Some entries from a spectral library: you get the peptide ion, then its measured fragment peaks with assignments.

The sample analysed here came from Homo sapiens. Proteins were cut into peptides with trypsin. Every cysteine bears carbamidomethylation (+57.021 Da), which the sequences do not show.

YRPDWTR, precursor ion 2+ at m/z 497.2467
252.136 60
286.116 58
288.131 43 internal WT
303.144 449 b2-NH3
320.169 474 b2
337.658 45
337.667 46 y5²⁺
352.212 77
361.212 87
369.179 39
385.233 46
385.643 43
386.188 41
398.303 39
407.200 97 y6-NH3²⁺
416.219 85
426.155 39
430.268 42
442.801 691
443.797 303
443.820 54
444.246 42
444.806 54
445.264 40
447.227 40
462.244 610 y3
466.760 43
468.220 39
475.239 197
480.228 61
488.208 43
488.240 102 p-H2O²⁺
488.737 153 p-NH3²⁺
489.230 46
492.260 38
514.245 46 b4-H2O
526.239 41
527.318 246
532.252 587 b4
549.267 58
577.272 122 y4
624.369 502
632.839 39
657.301 121 y5-NH3
657.320 58
674.327 999 y5
690.318 52
702.354 68
718.324 158 b5
721.425 65
769.468 41
775.358 43
776.375 608
778.448 252
779.441 146
792.376 80
801.374 90 b6-H2O
819.367 39 b6
819.392 150
837.401 48
838.384 38
871.452 54
889.455 41
891.463 45
Posterior probability: 98%

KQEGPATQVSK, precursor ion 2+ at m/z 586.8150
240.130 329 b2-NH3
257.157 96 b2
258.160 117
264.989 104
341.177 104
355.154 132
356.309 100
365.701 161 y7²⁺
369.174 204 b3-NH3
386.203 225 b3
394.174 115
406.161 108
424.607 121
424.824 111
425.215 117 b4-H2O
443.701 108
445.234 99
454.734 118
459.719 188
461.273 149 y4
469.631 116
471.653 130
486.067 99
487.233 147
492.641 98
505.244 127 b10-NH3²⁺
505.759 110
512.760 143
513.765 163 b10²⁺
514.258 110 y10-NH3²⁺
522.769 212 y10²⁺
523.783 180
532.743 101
542.777 106
548.159 106
551.781 99
570.283 145
571.297 178
577.812 417 p-H2O²⁺
578.278 216
578.303 999 p-NH3²⁺
578.396 273
579.267 98
580.965 123
582.651 140
623.321 124
633.367 106 y6
665.645 151
671.351 124
684.371 118
713.392 124 y7-NH3
730.401 219 y7
787.431 877 y8
840.422 155 b8
905.426 138
910.404 119
916.477 954 y9
939.483 212 b9
940.514 134
1004.512 150
1008.510 169 b10-H2O
1026.528 125 b10
1027.513 240 y10-NH3
1044.529 660 y10
Posterior probability: 99%

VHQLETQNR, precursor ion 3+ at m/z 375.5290
217.129 52
220.126 59
232.021 37
237.134 260 b2
255.107 104
259.636 42 y4²⁺
266.129 53
272.130 62 y2-NH3
289.161 122 y2
294.118 44
316.175 43
330.511 42
330.829 37
340.601 43
348.158 123
348.167 110 b3-NH3
354.683 68 b6²⁺
361.196 62
365.193 746 b3
366.139 95
379.205 67 internal HQL
382.180 96
383.165 57
399.203 46
400.194 527 y3-NH3
406.140 49
407.200 200
413.197 43
416.203 39
417.219 760 y3
433.254 63
435.719 40 y7-H2O²⁺
442.203 43
443.214 52
450.283 56 a4
457.212 91
461.246 136 b4-NH3
466.202 41
474.239 102
478.275 356 b4
483.230 95
495.737 60
500.253 106 y4-H2O
501.243 65 y4-NH3
501.271 41
502.231 70
508.255 90
518.267 999 y4
519.285 55
528.245 129
534.230 47
536.241 84
579.326 124 a5
583.289 45
607.318 246 b5
612.275 103
629.300 390 y5-H2O
647.311 151 y5
690.358 45 b6-H2O
723.360 60
742.380 120 y6-H2O
835.385 92
852.423 61
1087.548 89
Posterior probability: 99%

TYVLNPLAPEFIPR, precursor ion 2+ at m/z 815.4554
237.122 180 a2
263.138 40 internal YV
265.116 181 b2
272.170 108 y2
282.178 50 internal PLA
325.186 26 internal LNP
327.199 103 internal VLN
333.176 22
346.176 25 b3-H2O
362.134 23
364.184 412 b3
374.167 19 internal PEF
376.222 49 internal YVL
379.157 19
385.253 49 y3
416.177 39
431.268 24
432.245 21
433.206 28
434.211 30
447.224 32
448.219 21
449.274 50 a4
460.216 40
461.213 67
462.211 32
474.231 36
475.214 24
475.258 22
477.272 146 b4
478.231 54
478.269 50
490.266 23 internal YVLN
492.244 21
493.245 23
520.299 150 y9²⁺
529.260 40
532.320 45 y4
546.292 113
563.316 48 a5
573.302 84 b5-H2O
574.291 211 b5-NH3
577.323 54 y10²⁺
591.310 77 b5
592.349 22
608.367 21
671.340 79 b6-NH3
672.361 19
688.361 50 b6
758.419 629 y6
768.435 26
784.424 30 b7-NH3
785.429 30 b7-NH3+i
811.455 22 y7-H2O
829.458 252 y7
855.470 26 b8-NH3
872.483 46 b8
872.510 47
942.547 96 y8
943.517 19
1039.593 999 y9
1153.639 319 y10
1266.723 171 y11
1366.784 21
Posterior probability: 99%

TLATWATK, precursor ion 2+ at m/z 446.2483
140.951 14
207.020 13
215.137 16 b2
230.110 13
248.160 29 y2
261.155 15
291.126 29
319.196 77 y3
332.159 13
333.180 78
340.196 17
341.158 136
348.188 20
355.165 15
359.166 43
364.128 14
371.680 13
383.177 13
387.192 17
391.147 20
391.675 13
407.238 18
412.199 57
430.205 32 internal ATWA
432.227 25
442.209 14
457.204 13
472.254 19 internal LATW
474.242 82
486.239 14
503.262 13
505.278 117 y4
507.286 21
513.240 34
522.222 15
531.257 16
532.251 21
533.294 31
537.272 17
563.788 14
564.288 40
600.317 25
606.323 144 y5
616.307 22
619.338 13
641.345 19
657.320 15
659.335 14
659.347 152 y6-H2O
674.316 13
677.361 999 y6
680.363 80
701.368 13
705.361 14
724.369 16
737.379 230
749.372 47
749.382 62
772.439 20 y7-H2O
790.450 54 y7
823.418 14
846.436 94
891.453 38
894.421 48
Posterior probability: 99%